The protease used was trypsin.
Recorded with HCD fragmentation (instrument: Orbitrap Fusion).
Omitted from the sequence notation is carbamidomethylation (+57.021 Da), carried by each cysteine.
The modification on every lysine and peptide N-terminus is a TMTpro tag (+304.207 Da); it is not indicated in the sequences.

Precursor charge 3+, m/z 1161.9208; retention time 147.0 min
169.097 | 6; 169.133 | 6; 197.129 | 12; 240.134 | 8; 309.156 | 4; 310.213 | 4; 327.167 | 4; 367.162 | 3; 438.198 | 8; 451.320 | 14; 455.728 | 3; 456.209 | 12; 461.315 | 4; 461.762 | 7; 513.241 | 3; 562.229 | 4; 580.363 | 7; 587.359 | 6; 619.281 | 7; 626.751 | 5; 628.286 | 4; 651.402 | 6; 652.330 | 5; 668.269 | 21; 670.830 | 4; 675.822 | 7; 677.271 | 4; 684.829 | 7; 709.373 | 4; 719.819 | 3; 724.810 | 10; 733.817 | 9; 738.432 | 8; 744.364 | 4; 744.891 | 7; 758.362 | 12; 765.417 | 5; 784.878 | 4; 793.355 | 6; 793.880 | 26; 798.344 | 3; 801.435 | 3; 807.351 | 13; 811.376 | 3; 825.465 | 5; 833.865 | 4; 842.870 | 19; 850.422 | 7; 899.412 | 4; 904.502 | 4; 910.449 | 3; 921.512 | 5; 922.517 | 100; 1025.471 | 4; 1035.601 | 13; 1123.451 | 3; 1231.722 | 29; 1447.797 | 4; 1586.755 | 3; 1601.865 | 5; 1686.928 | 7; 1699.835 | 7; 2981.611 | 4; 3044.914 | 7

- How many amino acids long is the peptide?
  A total of 27 residues.

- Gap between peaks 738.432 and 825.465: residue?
  The two peaks differ by 87.033; this matches serine (S), residue mass 87.032.

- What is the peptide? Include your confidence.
  RGS(+79.97)GS(+79.97)VDETLFALPAASEPVIPSSAEK
Probability: 0.99

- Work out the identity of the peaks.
    169.097 int. PA
  169.133 int. PV-CO
  197.129 int. PV
  240.134 int. PAA
  310.213 int. PVI
  327.167 int. PAAS
  451.320 y1
  455.728 b6-H3PO4^2+
  456.209 int. PAASE
  461.315 b1
  461.762 y6^2+
  513.241 b7-H3PO4^2+
  562.229 b7^2+
  580.363 y2
  587.359 b3-H3PO4
  626.751 b8^2+
  628.286 b9-H3PO4^2+
  651.402 y3
  668.269 b9-H2O^2+
  677.271 b9^2+
  684.829 b10-H3PO4^2+
  724.810 b10-H2O^2+
  733.817 b10^2+
  738.432 y4
  758.362 b11-H3PO4^2+
  793.880 b12-H3PO4^2+
  798.344 b11-H2O^2+
  807.351 b11^2+
  811.376 b5-H3PO4
  825.465 y5
  833.865 b12-H2O^2+
  842.870 b12^2+
  850.422 b13-H3PO4^2+
  899.412 b13^2+
  904.502 y6-H2O
  910.449 b6-H3PO4
  922.517 y6
  1025.471 b7-H3PO4
  1035.601 y7
  1123.451 b7
  1231.722 y9
  1447.797 y11
  1586.755 b12-H3PO4
  1686.928 y14
  1699.835 b13-H3PO4

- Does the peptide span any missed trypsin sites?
  n = 1; after R1.

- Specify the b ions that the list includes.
  b1, b7, b8, b9, b10, b11, b12 and b13.

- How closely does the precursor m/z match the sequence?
  Calculated m/z 1161.9150 implies an error of +5.0 ppm.